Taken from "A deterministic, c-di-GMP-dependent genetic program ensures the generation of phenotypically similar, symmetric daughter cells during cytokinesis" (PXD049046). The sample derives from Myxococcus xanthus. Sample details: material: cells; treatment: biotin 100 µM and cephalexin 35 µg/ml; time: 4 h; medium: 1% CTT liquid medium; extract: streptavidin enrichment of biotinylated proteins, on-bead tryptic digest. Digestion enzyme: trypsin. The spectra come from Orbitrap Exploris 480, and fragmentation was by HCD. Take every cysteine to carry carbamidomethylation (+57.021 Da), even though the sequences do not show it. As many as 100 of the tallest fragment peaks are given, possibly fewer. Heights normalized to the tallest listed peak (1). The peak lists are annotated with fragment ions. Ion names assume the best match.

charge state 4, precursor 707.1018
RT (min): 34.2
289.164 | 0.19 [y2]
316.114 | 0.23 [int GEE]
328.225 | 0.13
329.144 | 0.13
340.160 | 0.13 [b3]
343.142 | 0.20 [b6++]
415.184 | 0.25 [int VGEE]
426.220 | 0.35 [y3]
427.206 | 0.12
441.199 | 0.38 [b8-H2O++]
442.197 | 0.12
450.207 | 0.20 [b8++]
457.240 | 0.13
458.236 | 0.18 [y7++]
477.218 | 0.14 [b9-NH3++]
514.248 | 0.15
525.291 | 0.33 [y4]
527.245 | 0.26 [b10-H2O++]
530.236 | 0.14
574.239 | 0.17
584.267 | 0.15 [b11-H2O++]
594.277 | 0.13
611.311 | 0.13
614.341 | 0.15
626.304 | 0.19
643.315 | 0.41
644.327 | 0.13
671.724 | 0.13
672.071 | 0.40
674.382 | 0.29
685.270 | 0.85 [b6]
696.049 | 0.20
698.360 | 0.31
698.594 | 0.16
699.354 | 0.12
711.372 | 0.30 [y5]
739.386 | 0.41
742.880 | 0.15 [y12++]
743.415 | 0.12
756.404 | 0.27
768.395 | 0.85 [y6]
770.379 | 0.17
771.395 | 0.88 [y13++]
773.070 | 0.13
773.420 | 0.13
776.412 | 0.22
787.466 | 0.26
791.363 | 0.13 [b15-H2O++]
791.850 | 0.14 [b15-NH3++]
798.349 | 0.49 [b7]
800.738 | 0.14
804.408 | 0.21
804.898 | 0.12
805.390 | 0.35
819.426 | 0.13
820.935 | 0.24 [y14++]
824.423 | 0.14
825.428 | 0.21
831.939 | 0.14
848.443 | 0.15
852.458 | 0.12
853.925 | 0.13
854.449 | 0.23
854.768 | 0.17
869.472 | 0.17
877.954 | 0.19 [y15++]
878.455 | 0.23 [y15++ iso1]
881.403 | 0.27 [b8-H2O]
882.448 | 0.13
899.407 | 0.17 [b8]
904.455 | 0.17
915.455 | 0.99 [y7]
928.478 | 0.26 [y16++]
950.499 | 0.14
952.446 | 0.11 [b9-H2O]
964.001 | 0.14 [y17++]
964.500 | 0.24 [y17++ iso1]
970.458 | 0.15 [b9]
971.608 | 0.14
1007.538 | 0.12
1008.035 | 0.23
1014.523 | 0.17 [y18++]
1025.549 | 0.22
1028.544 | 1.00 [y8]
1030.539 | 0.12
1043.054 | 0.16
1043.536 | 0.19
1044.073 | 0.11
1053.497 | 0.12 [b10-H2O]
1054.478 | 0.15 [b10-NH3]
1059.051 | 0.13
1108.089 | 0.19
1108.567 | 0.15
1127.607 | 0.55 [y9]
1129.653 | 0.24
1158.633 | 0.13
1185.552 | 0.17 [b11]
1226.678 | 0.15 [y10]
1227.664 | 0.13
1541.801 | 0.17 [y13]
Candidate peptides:
* THTCGQLTATNVGEEVVLFGWVHNR (very high, 99%)
Chemical formula: C123H189N37O38S
Theoretical neutral mass: 2824.3715 Da
Explained intensity: 53%
Source protein: Aspartate--tRNA(Asp/Asn) ligase (aspS, A0A7Y4MUL5)
Location: 12-36
Species: Myxococcus xanthus
Residues whose order the peaks leave open: T1-T3, C4-Q6, N24-R25